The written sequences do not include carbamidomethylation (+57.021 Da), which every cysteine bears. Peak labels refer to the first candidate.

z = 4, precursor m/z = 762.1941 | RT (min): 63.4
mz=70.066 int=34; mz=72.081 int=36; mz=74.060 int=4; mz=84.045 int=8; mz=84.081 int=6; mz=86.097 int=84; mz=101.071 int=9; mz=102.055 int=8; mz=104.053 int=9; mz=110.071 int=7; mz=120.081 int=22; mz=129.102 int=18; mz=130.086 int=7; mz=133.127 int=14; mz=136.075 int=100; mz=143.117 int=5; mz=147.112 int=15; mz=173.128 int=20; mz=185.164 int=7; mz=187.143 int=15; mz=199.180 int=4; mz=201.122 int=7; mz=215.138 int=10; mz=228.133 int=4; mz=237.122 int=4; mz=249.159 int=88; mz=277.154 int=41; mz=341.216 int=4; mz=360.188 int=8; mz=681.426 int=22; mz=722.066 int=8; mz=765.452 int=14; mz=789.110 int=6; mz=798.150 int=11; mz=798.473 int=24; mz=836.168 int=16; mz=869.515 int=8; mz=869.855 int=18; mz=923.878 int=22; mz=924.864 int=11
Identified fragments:
- imm(P), 70.066
- imm(V), 72.081
- y1(2+), 74.060
- imm(E-H2O), 84.045
- imm(K-NH3), 84.081
- imm(L/I), 86.097
- imm(Q), 101.071
- imm(E), 102.055
- y1-H2O, 129.102
- y1-NH3, 130.086
- imm(Y), 136.075
- y1, 147.112
- internal SL-CO, 173.128
- internal TL-CO, 187.143
- internal SL, 201.122
- internal TL, 215.138
- a2, 249.159
- b2, 277.154
- y7(2+), 341.216
- y7, 681.426
- b20(3+), 789.110
- y22(3+), 798.150
- y24(3+), 869.515
- y24(3+) isotope, 869.855
- y25(3+), 923.878
Sequences that fit:
#1 YLYTLVITDKEKAEKLKQSLPPGLAVK 60%

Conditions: The sample material stems from Homo sapiens. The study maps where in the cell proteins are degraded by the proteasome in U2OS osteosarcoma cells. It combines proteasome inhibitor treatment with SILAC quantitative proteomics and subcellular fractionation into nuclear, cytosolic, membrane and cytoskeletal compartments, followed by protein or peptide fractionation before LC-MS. The sample: strain: U2OS; material: cells; method: SILAC labelling, Q Exactive. Proteins were cut into peptides with trypsin. Note that fragmentation was by HCD.